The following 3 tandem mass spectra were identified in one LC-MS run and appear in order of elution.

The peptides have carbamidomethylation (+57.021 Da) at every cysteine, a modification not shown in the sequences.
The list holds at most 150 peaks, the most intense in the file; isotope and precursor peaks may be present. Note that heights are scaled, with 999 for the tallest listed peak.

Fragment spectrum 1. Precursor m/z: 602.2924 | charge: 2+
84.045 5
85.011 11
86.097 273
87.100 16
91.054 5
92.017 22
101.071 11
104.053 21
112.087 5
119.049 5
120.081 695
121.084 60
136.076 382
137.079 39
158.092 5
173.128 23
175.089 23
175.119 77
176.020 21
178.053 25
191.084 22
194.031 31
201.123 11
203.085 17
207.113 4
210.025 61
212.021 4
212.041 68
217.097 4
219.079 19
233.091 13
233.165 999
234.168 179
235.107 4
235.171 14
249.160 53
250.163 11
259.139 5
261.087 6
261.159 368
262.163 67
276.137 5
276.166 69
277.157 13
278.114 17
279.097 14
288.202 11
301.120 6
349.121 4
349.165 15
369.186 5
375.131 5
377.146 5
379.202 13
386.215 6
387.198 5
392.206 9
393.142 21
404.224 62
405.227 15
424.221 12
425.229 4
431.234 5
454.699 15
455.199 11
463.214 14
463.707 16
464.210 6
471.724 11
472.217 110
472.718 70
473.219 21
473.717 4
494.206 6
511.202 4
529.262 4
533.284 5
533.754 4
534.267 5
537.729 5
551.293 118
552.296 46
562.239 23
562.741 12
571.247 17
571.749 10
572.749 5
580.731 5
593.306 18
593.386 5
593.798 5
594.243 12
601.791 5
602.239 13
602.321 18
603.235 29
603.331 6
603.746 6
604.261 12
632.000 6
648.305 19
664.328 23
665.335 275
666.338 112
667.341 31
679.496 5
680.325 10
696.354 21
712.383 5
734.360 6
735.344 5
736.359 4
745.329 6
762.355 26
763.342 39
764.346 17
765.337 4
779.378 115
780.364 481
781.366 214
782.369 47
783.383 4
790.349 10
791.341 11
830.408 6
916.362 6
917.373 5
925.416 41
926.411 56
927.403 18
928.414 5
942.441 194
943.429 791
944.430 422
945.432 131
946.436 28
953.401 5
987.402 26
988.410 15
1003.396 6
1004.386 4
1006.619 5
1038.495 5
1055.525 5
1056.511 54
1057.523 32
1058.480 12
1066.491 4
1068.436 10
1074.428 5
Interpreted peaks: y_1 175.119, y_2 276.166, y_3 404.224, y_4 551.293, y_5 665.335, y_6 780.364, y_7 943.429, y_7++ 472.217, y_8 1056.511, b_2 261.159, b_3 424.221, y_1-NH3 158.092, y_2-NH3 259.139, y_3-H2O 386.215, y_3-NH3 387.198, y_4-H2O 533.284, y_4-NH3 534.267, y_5-NH3 648.305, y_6-H2O 762.355, y_6-NH3 763.342, y_7-H2O 925.416, y_7-H2O++ 463.214, y_7-NH3++ 463.707, y_8-H2O 1038.495, a_2 233.165, LY-CO internal 249.160, FQ internal 276.137, LY internal 277.157, YN(deam) internal 279.097, N(deam)NF internal 377.146, YN(deam)N internal 393.142, immonium Q-NH3 84.045, immonium L/I 86.097, immonium Q 101.071, immonium R-NH3 112.087, immonium F 120.081, immonium Y 136.076, immonium L/I M+1 87.100, immonium F M+1 121.084, immonium Y M+1 137.079, a_2 M+1 234.168, a_2 M+2 235.171, LY-CO internal M+1 250.163, b_2 M+1 262.163, y_3 M+1 405.227, b_3 M+1 425.229, y_7-NH3++ M+1 464.210, y_7++ M+1 472.718, y_7++ M+2 473.219, y_7++ M+3 473.717, y_4 M+1 552.296, y_5 M+1 666.338, y_5 M+2 667.341, y_6-NH3 M+1 764.346, y_6 M+1 781.366, y_6 M+2 782.369, y_7 M+1 944.430, y_7 M+2 945.432, y_7 M+3 946.436, y_8 M+1 1057.523
Top hit: FLYN(deam)NFQTR, 99%

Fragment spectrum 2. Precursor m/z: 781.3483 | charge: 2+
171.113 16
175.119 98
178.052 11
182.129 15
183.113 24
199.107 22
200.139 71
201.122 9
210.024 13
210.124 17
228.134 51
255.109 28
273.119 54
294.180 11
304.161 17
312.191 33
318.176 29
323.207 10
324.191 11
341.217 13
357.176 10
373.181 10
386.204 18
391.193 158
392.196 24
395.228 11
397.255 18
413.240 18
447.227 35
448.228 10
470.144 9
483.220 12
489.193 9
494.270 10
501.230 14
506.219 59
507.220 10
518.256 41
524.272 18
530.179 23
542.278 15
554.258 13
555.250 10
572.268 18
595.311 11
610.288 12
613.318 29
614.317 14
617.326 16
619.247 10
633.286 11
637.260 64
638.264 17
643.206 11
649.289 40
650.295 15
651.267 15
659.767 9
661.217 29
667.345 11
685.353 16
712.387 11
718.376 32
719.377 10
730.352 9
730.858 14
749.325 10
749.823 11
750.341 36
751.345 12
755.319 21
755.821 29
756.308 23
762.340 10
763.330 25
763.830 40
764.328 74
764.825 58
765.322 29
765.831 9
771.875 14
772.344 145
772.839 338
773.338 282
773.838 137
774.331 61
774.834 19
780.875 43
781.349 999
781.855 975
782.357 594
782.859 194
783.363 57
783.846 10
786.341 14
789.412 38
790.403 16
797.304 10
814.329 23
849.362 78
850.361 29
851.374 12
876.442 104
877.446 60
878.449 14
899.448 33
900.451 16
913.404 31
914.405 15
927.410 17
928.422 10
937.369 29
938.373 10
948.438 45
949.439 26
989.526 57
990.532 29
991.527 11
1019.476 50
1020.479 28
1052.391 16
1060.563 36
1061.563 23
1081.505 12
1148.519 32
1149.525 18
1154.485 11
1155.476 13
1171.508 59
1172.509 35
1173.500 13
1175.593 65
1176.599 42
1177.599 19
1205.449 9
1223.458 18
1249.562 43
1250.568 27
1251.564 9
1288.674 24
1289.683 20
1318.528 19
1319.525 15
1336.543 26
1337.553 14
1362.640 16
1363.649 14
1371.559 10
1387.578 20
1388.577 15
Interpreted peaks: y_1 175.119, y_2 304.161, y_3 391.193, y_4 506.219, y_5 637.260, y_6 750.341, y_7 913.404, b_2 228.134, b_3 341.217, b_6 649.289, b_10 1171.508, b_12 1387.578, y_3-H2O 373.181, y_4-NH3 489.193, y_5-H2O 619.247, b_2-H2O 210.124, b_3-H2O 323.207, b_3-NH3 324.191, b_5-H2O 494.270, b_10-NH3 1154.485, a_2 200.139, precursor-H2O++ 772.344, precursor-NH3++ 772.839, precursor++ 781.349, LG internal 171.113, y_3 M+1 392.196, y_4 M+1 507.220, y_5 M+1 638.264, b_6 M+1 650.295, y_6 M+1 751.345, precursor-NH3++ M+1 773.338, precursor-NH3++ M+2 773.838, precursor++ M+1 781.855, precursor++ M+2 782.357, precursor++ M+3 782.859, y_7 M+1 914.405, b_10 M+1 1172.509, b_12 M+1 1388.577
Top hit: QVLGNDYIMDSER + a sodium ion in place of a proton (+21.982 Da) (site open), 90%

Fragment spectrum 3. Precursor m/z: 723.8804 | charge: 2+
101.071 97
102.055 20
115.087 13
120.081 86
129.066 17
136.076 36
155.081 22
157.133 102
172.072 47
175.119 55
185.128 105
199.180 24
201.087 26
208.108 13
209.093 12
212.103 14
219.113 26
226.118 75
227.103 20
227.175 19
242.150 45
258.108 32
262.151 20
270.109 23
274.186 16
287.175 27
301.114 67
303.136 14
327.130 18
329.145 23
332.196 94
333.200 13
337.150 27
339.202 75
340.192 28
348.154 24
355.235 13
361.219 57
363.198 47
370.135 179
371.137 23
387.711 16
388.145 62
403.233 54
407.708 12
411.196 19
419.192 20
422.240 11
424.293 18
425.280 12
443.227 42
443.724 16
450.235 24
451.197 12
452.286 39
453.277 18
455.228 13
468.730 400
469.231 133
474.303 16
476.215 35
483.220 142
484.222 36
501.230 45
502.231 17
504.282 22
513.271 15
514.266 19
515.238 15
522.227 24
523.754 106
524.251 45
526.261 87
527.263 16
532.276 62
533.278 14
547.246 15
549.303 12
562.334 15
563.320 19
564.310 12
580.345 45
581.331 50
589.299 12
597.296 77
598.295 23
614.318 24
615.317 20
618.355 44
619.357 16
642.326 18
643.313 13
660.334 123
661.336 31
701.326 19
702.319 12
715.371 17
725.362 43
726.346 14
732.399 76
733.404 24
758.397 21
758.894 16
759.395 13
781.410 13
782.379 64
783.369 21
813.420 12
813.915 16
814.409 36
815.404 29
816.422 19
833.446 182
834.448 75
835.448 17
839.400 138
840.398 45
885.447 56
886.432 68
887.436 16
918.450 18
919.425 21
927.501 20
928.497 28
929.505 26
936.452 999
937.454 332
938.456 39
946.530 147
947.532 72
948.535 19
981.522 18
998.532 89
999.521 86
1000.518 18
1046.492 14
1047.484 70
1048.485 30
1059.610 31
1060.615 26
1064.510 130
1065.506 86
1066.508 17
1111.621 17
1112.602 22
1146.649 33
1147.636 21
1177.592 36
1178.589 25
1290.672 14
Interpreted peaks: y_1 175.119, y_2 274.186, y_3 361.219, y_4 474.303, y_6 618.355, y_7 732.399, y_8 833.446, y_9 946.530, y_10 1059.610, y_11 1146.649, b_2 172.072, b_3 301.114, b_4 388.145, b_5 501.230, b_6 614.318, b_9 886.432, y_8-NH3 816.422, b_4-H2O 370.135, b_5-H2O 483.220, immonium E 102.055, b_4-H2O M+1 371.137, b_5-H2O M+1 484.222, b_5 M+1 502.231, y_6 M+1 619.357, y_7 M+1 733.404, y_8 M+1 834.448, y_8 M+2 835.448, b_9 M+1 887.436, y_9 M+1 947.532, y_9 M+2 948.535, y_10 M+1 1060.615
Top hit: (carb)-GAESLLTNGSISVR, 85%

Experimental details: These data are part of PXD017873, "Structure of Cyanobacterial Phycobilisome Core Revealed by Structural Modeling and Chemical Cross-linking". Derived from Synechocystis sp. PCC 6803 substr. GT-S. Phycobilisome core was cross-linked with BS3-H12/D12 (10-, 50- or 100-fold excess), quenched with Tris, desalted and acetone precipitated. It was reduced with TCEP, alkylated with iodoacetamide and digested with Lys-C and trypsin, then analysed by LC-MS/MS on a Q Exactive HF. Conditions of this sample: treatment: BS3 chemical cross-linking. Proteolytic enzyme: trypsin. MS/MS acquired on Q Exactive HF.